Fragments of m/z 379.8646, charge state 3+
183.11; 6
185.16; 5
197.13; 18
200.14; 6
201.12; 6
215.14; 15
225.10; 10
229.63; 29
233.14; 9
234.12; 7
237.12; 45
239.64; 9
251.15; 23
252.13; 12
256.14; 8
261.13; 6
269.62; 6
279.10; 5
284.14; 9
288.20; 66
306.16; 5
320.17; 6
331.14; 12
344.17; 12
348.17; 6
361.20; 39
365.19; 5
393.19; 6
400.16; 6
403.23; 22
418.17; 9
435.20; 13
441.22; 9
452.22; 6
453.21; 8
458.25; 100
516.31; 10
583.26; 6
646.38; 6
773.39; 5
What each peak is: 200.14 (a2), 229.63 (y3++), 344.17 (y2-NH3), 348.17 (b3-NH3), 361.20 (y2), 365.19 (b3), 435.20 (b4-NH3), 441.22 (y3-NH3), 452.22 (b4), 453.21 (int. HSID), 458.25 (y3), 773.39 (y6)
Peptide: NIHSIDPWR (confidence 99%)
PTMs: none
Formula: C51H76N16O14
Intensity explained: 40%
Protein match: magnesium chelatase (bchH-3, H2VFJ9)
Location: 878-886
Order taken from the database: N1-H3, I5-D6, W8-R9

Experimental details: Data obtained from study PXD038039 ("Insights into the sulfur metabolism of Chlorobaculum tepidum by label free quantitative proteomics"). The sample was obtained from Chlorobaculum tepidum TLS. Recorded for this sample: material: whole cell lysate; time: 20 hours post incubation. Digestion enzyme: trypsin. Ion dissociation was performed by HCD.